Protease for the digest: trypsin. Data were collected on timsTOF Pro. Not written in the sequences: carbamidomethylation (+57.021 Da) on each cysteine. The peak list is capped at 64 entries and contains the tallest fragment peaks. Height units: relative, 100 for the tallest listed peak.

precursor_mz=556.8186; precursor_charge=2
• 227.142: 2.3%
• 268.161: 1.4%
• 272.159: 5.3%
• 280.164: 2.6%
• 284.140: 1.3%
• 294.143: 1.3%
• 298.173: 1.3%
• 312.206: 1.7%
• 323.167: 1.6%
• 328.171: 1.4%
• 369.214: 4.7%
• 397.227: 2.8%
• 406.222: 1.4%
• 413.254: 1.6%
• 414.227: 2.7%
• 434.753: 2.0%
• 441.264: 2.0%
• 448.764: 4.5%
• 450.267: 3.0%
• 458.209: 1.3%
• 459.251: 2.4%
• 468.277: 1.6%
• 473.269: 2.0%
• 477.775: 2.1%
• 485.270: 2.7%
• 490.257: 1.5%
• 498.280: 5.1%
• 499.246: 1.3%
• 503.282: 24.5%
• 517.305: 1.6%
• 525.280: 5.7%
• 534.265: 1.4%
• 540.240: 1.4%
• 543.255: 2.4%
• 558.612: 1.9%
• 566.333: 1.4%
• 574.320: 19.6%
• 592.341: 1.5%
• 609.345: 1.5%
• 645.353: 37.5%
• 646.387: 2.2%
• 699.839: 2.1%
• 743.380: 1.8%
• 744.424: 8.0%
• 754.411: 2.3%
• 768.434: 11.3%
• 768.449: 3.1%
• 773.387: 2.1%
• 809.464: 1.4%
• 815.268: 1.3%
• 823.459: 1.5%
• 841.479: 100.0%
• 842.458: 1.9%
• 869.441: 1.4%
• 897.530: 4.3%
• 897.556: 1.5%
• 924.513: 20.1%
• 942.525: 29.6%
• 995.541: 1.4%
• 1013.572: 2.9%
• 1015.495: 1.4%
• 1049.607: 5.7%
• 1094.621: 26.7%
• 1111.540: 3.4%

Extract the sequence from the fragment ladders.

Precursor m/z = 556.8186, charge = 2+, neutral mass = 1111.623 Da.

For the y series, read from the C-terminus and start from water plus a proton (19.018):
y ion 406.222: +387.204 = a gap that this step does not resolve
y ion 503.282: +97.060 = P
y ion 574.320: +71.038 = A
y ion 645.353: +71.033 = A
y ion 744.424: +99.071 = V
y ion 841.479: +97.055 = P
y ion 942.525: +101.046 = T
y ion 1013.572: +71.047 = A
From the last y ion to the whole peptide (MH+): 99.06 = V

b-ion ladder, read starting at the N-terminus, from a single proton (1.007):
b ion 272.159: +271.152 = a gap that this step does not resolve
b ion 369.214: +97.055 = P
b ion 468.277: +99.063 = V

That gives VATPVAAP{387.204}; these steps do not settle the rest.

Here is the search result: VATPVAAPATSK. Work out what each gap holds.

- ATSK: calculated 387.212, observed 387.204
Peptide mass: 1111.624 Da (calculated).

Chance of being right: 0.99
Peak annotations: 841.48 (y9); 645.35 (y7); 942.53 (y10); 503.28 (y5); 924.51 (y10-H2O); 574.32 (y6); 744.42 (y8); 272.16 (b3); 498.28 (y11-H2O++); 369.21 (b4); 450.27 (b5-H2O); 1013.57 (y11); 485.27 (y5-H2O); 280.16 (int(TPV-H2O)); 468.28 (b5); 592.34 (b7-H2O); 823.46 (y9-H2O); 406.22 (y4); 995.54 (y11-H2O); 298.17 (int(TPV))